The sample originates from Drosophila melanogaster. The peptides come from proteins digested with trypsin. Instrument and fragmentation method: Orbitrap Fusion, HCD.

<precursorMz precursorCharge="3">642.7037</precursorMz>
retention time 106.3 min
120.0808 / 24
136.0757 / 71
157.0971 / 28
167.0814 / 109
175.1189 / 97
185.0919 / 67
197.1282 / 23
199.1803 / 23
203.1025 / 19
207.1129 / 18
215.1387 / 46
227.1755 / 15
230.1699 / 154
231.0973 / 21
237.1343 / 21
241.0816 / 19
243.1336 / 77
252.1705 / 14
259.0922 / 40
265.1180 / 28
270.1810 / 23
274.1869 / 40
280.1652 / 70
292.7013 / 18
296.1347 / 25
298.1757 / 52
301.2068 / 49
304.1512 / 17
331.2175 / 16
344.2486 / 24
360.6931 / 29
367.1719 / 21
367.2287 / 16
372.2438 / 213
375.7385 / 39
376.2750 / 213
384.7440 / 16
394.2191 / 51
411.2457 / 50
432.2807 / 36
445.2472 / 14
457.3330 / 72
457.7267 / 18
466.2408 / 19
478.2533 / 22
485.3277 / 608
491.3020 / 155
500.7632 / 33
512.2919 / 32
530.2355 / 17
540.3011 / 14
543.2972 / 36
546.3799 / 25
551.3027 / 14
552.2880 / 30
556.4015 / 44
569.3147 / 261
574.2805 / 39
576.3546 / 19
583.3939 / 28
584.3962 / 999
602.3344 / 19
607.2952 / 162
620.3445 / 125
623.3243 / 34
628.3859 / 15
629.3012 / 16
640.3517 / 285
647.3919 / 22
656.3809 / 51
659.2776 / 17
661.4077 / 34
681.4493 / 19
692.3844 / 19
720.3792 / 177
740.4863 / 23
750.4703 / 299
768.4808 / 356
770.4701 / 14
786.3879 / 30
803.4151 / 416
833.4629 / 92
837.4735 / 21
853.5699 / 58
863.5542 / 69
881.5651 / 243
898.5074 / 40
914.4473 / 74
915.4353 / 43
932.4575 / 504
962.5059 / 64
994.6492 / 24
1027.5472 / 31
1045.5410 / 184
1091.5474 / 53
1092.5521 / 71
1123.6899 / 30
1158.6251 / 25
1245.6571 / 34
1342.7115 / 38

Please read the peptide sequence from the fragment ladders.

At charge 3+, a precursor m/z of 642.7037 gives a neutral mass of 1925.089 Da.

Reading from the C-terminal end, the y series starts at water plus a proton (19.018):
y1 175.1189: +156.1011 = R
y2 274.1869: +99.0680 = V
y3 411.2457: +137.0588 = H
y4 512.2919: +101.0462 = T
y5 569.3147: +57.0228 = G
y6 640.3517: +71.0370 = A
y7 803.4151: +163.0634 = Y
y8 932.4575: +129.0424 = E
y9 1045.5410: +113.0835 = L/I
y10 1158.6251: +113.0841 = L/I
y11 1245.6571: +87.0320 = S
y12 1342.7115: +97.0544 = P
Remaining mass between the last y ion and MH+: 583.39 = an unresolved gap

Reading the b ions from the N-terminus, with a proton (1.007) as the start:
b1 301.2068: +300.1995 = A with the terminal +229.16
b2 372.2438: +71.0370 = A
b3 485.3277: +113.0839 = L/I
b4 584.3962: +99.0685 = V
b5 681.4493: +97.0531 = P
b6 768.4808: +87.0315 = S
b7 881.5651: +113.0843 = L/I
b8 994.6492: +113.0841 = L/I
b9 1123.6899: +129.0407 = E

The match is the peptide [+229.1629]-AAIVPSLIEYAGTHVR. Its calculated mass is 1925.094 Da. These steps cannot tell L from I.

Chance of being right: 99%
Peaks accounted for:
m/z 175.1189: y1
m/z 274.1869: y2
m/z 411.2457: y3
m/z 512.2919: y4
m/z 569.3147: y5
m/z 640.3517: y6
m/z 803.4151: y7
m/z 932.4575: y8
m/z 1045.5410: y9
m/z 1158.6251: y10
m/z 1245.6571: y11
m/z 1342.7115: y12
m/z 301.2068: b1
m/z 372.2438: b2
m/z 485.3277: b3
m/z 584.3962: b4
m/z 681.4493: b5
m/z 768.4808: b6
m/z 881.5651: b7
m/z 994.6492: b8
m/z 1123.6899: b9
m/z 394.2191: y3-NH3
m/z 551.3027: y5-H2O
m/z 552.2880: y5-NH3
m/z 786.3879: y7-NH3
m/z 914.4473: y8-H2O
m/z 915.4353: y8-NH3
m/z 457.7267: y8-H2O(2+)
m/z 750.4703: b6-H2O
m/z 863.5542: b7-H2O
m/z 344.2486: a2
m/z 457.3330: a3
m/z 556.4015: a4
m/z 740.4863: a6
m/z 853.5699: a7
m/z 157.0971: internal PS-CO
m/z 167.0814: internal PS-H2O
m/z 185.0919: internal PS
m/z 197.1282: internal VP
m/z 199.1803: internal LI-CO
m/z 215.1387: internal IE-CO
m/z 227.1755: internal LI
m/z 237.1343: internal HV
m/z 243.1336: internal IE
m/z 280.1652: internal PSL-H2O
m/z 296.1347: internal GTH
m/z 298.1757: internal PSL
m/z 367.1719: internal AGTH
m/z 540.3011: internal PSLIE
m/z 136.0757: imm Y
m/z 230.1699: whole tag
Likely co-fragmented peptide: [+229.1629]-TM[+15.9949]ELIEELTEDK[+229.1629]/3 at m/z 642.35, with y1 376.2750, b2 478.2533, y2 491.3020, b3 607.2952, y3 620.3445, b4 720.3792, b5 833.4629, b6 962.5059, b7 1091.5474